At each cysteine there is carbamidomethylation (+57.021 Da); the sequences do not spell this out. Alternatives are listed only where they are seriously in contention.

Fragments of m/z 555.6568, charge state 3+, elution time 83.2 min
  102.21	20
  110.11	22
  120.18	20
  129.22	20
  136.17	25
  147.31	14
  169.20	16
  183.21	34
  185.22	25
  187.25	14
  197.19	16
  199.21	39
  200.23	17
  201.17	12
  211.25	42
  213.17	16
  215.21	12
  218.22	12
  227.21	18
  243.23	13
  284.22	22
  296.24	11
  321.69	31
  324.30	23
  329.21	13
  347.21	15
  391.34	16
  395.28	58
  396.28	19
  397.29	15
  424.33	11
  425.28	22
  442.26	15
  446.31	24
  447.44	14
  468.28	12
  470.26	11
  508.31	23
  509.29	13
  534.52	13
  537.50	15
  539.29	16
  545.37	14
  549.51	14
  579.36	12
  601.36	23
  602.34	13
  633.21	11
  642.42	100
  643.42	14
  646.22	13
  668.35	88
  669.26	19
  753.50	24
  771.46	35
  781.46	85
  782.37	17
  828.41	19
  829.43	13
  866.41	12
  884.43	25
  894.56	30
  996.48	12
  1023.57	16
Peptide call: RPTLAELLEPVVEAK
Match confidence: 99%
Modifications: none; Elemental formula: C75H129N19O23; Monoisotopic mass: 1663.9509 Da; Error: -1.4 ppm; Share of listed intensity explained: 44%; Observed mass: 1663.949 Da; Residues whose order the peaks leave open: R1-L4, A14-K15
Peak labels: 129.22 = a1 or y1-H2O; 218.22 = y2; 321.69 = y6++; 329.21 = y3-H2O; 347.21 = y3; 391.34 = b7++; 446.31 = y4; 468.28 = b4; 539.29 = b5; 545.37 = y5; 601.36 = b11-H2O++; 642.42 = y6; 643.42 = y6 iso1; 668.35 = b6; 669.26 = b6 iso1; 771.46 = y7; 781.46 = b7; 782.37 = b7 iso1; 884.43 = y8; 894.56 = b8; 1023.57 = b9

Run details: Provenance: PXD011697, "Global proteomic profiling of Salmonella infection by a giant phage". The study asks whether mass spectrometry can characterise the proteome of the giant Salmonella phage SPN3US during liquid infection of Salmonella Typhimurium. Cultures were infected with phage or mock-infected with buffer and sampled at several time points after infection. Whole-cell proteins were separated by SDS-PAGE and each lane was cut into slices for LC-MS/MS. Experimental condition: organism: Salmonella enterica serovar Typhimurium; material: cells; medium: M9CA medium with glucose. The enzyme used for digestion was trypsin. The experiment used Orbitrap Fusion Lumos as its mass spectrometer. Expect fragment mass errors of up to 0.5 m/z.